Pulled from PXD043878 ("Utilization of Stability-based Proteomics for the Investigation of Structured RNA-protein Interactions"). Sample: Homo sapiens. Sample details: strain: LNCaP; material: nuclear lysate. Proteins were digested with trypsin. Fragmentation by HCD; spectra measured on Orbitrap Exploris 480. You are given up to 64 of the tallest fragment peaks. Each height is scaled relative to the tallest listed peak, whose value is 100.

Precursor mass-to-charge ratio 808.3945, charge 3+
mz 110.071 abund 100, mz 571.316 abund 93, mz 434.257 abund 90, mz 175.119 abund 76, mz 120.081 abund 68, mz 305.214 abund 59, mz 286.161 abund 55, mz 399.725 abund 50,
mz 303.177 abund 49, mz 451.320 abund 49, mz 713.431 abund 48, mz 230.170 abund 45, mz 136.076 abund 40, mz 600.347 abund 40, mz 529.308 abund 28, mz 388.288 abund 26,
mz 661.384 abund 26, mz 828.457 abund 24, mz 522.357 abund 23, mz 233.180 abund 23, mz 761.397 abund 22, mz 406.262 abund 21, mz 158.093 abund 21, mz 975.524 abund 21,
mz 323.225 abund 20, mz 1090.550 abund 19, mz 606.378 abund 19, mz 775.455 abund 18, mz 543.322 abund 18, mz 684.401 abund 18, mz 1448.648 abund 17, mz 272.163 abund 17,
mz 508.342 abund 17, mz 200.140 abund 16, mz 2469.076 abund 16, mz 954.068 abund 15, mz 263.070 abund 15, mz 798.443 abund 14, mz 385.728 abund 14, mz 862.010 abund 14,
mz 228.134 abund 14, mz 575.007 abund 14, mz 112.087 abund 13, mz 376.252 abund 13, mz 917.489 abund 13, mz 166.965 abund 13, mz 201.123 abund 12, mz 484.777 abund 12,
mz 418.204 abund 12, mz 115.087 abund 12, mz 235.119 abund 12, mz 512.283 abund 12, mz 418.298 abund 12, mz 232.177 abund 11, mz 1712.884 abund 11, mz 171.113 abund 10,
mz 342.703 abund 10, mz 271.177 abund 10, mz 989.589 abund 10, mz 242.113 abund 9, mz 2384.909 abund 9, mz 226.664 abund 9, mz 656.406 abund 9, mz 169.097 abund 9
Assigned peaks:
ion	m/z
imm. H	110.07
imm. R-NH3	112.09
imm. F	120.08
y1-NH3+	158.09
internal LG	171.11
y1+	175.12
internal SI	201.12
y4-NH3++	228.13
internal GPS	242.11
internal DM(+15.99)	263.07
y2-NH3+	271.18
b2++	286.16
tag ion	305.21
b3++	342.70
b4++	399.73
a1+	406.26
b1+	434.26
b6++	484.78
y5-NH3+	512.28
y5+	529.31
a2+	543.32
b2+	571.32
y6+	600.35
a3+	656.41
b3+	684.40
y7+	713.43
b4+	798.44
y8+	828.46
y9+	975.52
y10+	1090.55
b10+	1448.65
Rank 1: (+304.21)-EHINLGCDM(+15.99)DFDIAGPSIR
ID confidence: 0.99
Calculated monoisotopic mass: 2422.1582 Da
Matched intensity: 62%
Backbone bonds with an ion: 12 of 18
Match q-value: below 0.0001
Protein match: Non-selective voltage-gated ion channel VDAC1 (VDAC1, P21796)
Location: 121-139
Protein's organism: Homo sapiens